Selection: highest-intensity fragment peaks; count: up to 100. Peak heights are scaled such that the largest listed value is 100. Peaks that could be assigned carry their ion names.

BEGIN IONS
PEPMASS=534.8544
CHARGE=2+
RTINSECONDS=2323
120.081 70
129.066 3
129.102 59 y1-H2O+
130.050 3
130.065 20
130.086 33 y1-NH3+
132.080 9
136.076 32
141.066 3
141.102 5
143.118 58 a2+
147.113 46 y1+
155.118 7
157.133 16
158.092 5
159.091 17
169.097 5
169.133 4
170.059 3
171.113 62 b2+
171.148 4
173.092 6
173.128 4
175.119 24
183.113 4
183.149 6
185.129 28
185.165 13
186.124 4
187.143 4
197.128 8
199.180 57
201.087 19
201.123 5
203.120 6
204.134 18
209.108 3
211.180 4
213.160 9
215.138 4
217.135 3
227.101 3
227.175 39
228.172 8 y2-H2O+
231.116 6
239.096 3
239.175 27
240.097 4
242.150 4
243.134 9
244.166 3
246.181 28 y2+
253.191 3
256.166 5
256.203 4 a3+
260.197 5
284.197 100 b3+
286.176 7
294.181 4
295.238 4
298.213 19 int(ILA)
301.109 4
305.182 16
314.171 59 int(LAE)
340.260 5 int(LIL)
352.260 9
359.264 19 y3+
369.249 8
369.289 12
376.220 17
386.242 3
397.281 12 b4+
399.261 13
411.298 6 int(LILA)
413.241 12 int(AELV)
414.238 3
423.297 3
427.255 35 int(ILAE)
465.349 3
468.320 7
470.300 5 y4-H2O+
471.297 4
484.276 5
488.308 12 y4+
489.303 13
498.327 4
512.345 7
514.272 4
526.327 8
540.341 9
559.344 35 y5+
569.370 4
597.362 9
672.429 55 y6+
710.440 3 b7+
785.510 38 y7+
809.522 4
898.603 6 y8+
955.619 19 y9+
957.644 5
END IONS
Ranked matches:
* LGLILAELVK (secure, 99%)
Molecular formula: C51H93N11O13 | Intensity explained: 50% | Measured neutral mass: 1067.694 Da | Specificity: one end was not made by the enzyme | Residues whose order the peaks leave open: none

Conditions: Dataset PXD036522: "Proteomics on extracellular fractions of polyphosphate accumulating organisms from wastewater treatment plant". Sample conditions: organism: polyphosphate accumulating organism enrichment (Ca. Accumulibacter, Dechloromonas); material: extracellular polymeric substances of enrichment biomass; treatment: 13C-acetate labelling; medium: mineral medium with acetate and yeast extract; setting: anaerobic-aerobic sequencing batch reactor, end of aerobic phase; extract: alkaline EPS extraction (0.1 M NaOH, 80 °C). The proteins were cleaved with trypsin. For these measurements the instrument was Q Exactive and fragmentation was done by HCD.